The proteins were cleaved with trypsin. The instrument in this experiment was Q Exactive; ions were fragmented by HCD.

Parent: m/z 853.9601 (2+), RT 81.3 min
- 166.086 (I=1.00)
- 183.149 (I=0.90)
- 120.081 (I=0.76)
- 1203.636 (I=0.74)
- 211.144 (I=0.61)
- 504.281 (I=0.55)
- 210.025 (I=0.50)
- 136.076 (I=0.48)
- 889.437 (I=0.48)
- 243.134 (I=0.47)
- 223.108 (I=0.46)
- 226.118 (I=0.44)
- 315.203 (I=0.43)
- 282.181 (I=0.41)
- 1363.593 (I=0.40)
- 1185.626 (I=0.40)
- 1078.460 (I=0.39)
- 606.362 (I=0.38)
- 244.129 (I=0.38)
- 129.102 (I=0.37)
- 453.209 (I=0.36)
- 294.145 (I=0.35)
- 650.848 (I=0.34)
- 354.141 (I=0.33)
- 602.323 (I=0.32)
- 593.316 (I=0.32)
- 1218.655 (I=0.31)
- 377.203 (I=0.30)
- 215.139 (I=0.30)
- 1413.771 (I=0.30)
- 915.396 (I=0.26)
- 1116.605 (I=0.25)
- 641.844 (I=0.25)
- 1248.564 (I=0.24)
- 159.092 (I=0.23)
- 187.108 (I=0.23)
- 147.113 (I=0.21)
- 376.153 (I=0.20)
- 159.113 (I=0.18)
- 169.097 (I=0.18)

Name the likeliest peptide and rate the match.
#1 LELLHPLGENSPIAGF: 0.99

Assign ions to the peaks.
166.09 is y1; 183.15 is int(PL-CO); 120.08 is immonium F; 1203.64 is b11; 211.14 is int(PL); 504.28 is y5; 243.13 is b2; 223.11 is y2; 282.18 is int(PIA); 1185.63 is b11-H2O; 606.36 is b5; 294.15 is y3; 650.85 is b12^2; 602.32 is b11^2; 593.32 is b11-H2O^2; 215.14 is a2; 1413.77 is b13; 1116.61 is b10; 641.84 is b12-H2O^2